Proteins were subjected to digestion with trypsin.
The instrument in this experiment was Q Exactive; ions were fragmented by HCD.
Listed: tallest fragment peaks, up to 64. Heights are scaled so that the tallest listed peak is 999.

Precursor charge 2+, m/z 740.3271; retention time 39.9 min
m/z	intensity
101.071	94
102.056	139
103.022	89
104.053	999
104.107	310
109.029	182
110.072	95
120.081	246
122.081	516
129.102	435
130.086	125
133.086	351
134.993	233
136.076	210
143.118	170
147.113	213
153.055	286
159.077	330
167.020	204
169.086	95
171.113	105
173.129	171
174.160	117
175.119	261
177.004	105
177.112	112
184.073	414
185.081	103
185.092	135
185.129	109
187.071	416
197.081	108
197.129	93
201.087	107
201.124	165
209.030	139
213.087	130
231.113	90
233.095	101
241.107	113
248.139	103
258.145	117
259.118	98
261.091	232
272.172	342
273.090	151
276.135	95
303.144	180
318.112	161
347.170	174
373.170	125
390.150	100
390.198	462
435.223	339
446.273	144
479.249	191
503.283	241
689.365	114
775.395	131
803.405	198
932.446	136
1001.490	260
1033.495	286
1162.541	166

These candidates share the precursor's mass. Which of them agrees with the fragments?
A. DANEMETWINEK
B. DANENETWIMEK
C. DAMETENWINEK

Option: C; peptide: DAMETENWINEK. The number of matched b and y ions is 5 for A, 2 for B and 10 for C.

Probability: 0.99
Assigned peaks: 102.056: imm E, 104.053: imm M, 129.102: y1-H2O, 130.086: y1-NH3, 147.113: y1, 159.077: a2, 187.071: b2, 258.145: y2-H2O, 318.112: b3, 373.170: y3-NH3, 390.198: y3, 503.283: y4, 689.365: y5, 803.405: y6, 932.446: y7, 1033.495: y8, 1162.541: y9